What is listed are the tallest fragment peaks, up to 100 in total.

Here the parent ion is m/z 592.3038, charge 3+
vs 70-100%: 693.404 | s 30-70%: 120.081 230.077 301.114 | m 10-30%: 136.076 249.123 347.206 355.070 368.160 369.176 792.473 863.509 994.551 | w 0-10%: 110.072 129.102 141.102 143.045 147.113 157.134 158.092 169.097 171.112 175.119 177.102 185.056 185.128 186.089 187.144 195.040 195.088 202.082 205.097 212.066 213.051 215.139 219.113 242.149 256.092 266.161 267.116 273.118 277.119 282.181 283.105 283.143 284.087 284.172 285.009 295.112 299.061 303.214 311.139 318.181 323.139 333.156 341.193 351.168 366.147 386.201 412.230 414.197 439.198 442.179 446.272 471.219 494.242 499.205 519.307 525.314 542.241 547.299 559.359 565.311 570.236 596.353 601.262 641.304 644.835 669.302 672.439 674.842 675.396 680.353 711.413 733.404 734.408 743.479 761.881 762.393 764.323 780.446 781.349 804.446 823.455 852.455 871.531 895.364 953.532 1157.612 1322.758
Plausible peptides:
1. DNAIGFYMAVPALAGHK | 0.99
PTMs: none; Formula: C81H123N21O22S; Intensity explained: 73%; Bonds covered: 15 of 16; Protein: Epidermal growth factor-like protein 6 (EGFL6, Q8IUX8); Residues: 427-443; Measured neutral mass: 1773.890 Da; Stretches of unproven order: D1-N2
Assignments: 110.07 (immonium H), 120.08 (immonium F), 129.10 (y1-H2O), 136.08 (immonium Y), 141.10 (internal PA-CO), 147.11 (y1), 157.13 (internal AI-CO), 158.09 (internal NA-CO), 169.10 (internal PA), 171.11 (internal IG), 177.10 (internal GF-CO), 185.13 (internal AI), 186.09 (internal NA), 195.09 (internal GH), 202.08 (a2), 205.10 (internal GF), 212.07 (b2-H2O), 213.05 (b2-NH3), 230.08 (b2), 242.15 (internal AIG), 266.16 (y2-H2O), 267.12 (internal YM-CO), 273.12 (a3), 282.18 (internal PAL), 283.11 (b3-H2O), 283.14 (internal FY-CO), 284.09 (b3-NH3), 284.17 (y2), 295.11 (internal YM), 301.11 (b3), 311.14 (internal FY), 318.18 (internal IGF), 341.19 (y3), 347.21 (y7^2), 366.15 (internal YMA), 368.16 (internal GFY), 386.20 (a4), 412.23 (y4), 414.20 (b4), 442.18 (internal FYM), 471.22 (b5), 499.21 (internal GFYM), 525.31 (y5), 547.30 (internal PALAGH), 596.35 (y6), 601.26 (b6-NH3), 693.40 (y7), 764.32 (b7-NH3), 781.35 (b7), 792.47 (y8), 863.51 (y9), 895.36 (b8-NH3), 994.55 (y10), 1157.61 (y11)

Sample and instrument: Organism(s): Homo sapiens. Protein digestion was performed with trypsin. Fragmentation technique: HCD.